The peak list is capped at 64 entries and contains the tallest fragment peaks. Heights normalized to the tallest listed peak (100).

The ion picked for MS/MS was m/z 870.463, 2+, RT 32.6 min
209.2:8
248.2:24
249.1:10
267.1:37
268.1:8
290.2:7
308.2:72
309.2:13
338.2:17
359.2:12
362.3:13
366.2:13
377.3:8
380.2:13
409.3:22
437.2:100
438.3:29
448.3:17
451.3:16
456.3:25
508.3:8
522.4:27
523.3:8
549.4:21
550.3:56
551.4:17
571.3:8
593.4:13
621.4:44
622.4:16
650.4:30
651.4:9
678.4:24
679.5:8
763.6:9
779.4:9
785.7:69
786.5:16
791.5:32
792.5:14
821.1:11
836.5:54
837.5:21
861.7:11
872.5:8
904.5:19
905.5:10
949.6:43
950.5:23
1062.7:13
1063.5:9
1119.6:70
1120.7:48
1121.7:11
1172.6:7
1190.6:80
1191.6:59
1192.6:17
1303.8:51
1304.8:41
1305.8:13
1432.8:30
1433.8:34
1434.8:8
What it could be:
#1 VAHEIAGLLGETTAETK	0.99
Calculated monoisotopic mass: 1738.9101 Da
Matched intensity: 77%
Backbone bonds with an ion: 15 of 16
Measured neutral mass: 1738.911 Da
Assignments:
209.2:8 "unassigned"
248.2:24 "y_2"
249.1:10 "unassigned"
267.1:37 "unassigned"
268.1:8 "unassigned"
290.2:7 "b_3-H2O"
308.2:72 "b_3"
309.2:13 "unassigned"
338.2:17 "unassigned"
359.2:12 "y_3-H2O"
362.3:13 "unassigned"
366.2:13 "unassigned"
377.3:8 "y_3"
380.2:13 "unassigned"
409.3:22 "a_4"
437.2:100 "b_4"
438.3:29 "b_4 isotope"
448.3:17 "y_4"
451.3:16 "unassigned"
456.3:25 "unassigned"
508.3:8 "unassigned"
522.4:27 "a_5"
523.3:8 "unassigned"
549.4:21 "y_5"
550.3:56 "b_5"
551.4:17 "b_5 isotope"
571.3:8 "unassigned"
593.4:13 "a_6"
621.4:44 "b_6"
622.4:16 "b_6 isotope"
650.4:30 "y_6"
651.4:9 "y_6 isotope"
678.4:24 "b_7"
679.5:8 "b_7 isotope"
763.6:9 "unassigned"
779.4:9 "y_7"
785.7:69 "y_15 2+"
786.5:16 "unassigned"
791.5:32 "b_8"
792.5:14 "b_8 isotope"
821.1:11 "y_16 2+"
836.5:54 "y_8"
837.5:21 "y_8 isotope"
861.7:11 "precursor-H2O 2+"
872.5:8 "unassigned"
904.5:19 "b_9"
905.5:10 "b_9 isotope"
949.6:43 "y_9"
950.5:23 "y_9 isotope"
1062.7:13 "y_10"
1063.5:9 "y_10 isotope"
1119.6:70 "y_11"
1120.7:48 "y_11 isotope"
1121.7:11 "unassigned"
1172.6:7 "y_12-H2O"
1190.6:80 "y_12"
1191.6:59 "unassigned"
1192.6:17 "unassigned"
1303.8:51 "y_13"
1304.8:41 "y_13 isotope"
1305.8:13 "unassigned"
1432.8:30 "y_14"
1433.8:34 "unassigned"
1434.8:8 "unassigned"

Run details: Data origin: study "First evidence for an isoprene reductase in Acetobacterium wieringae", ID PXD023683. Experimental condition: organism: enrichment culture (Acetobacterium wieringae and Comamonas sp.); material: cells; medium: H2/bicarbonate minimal medium; treatment: no isoprene; time: 10 days. Proteins were digested with trypsin. Setup: Orbitrap Fusion Lumos, HCD. Low-resolution MS/MS; allow 0.5 m/z on fragment masses.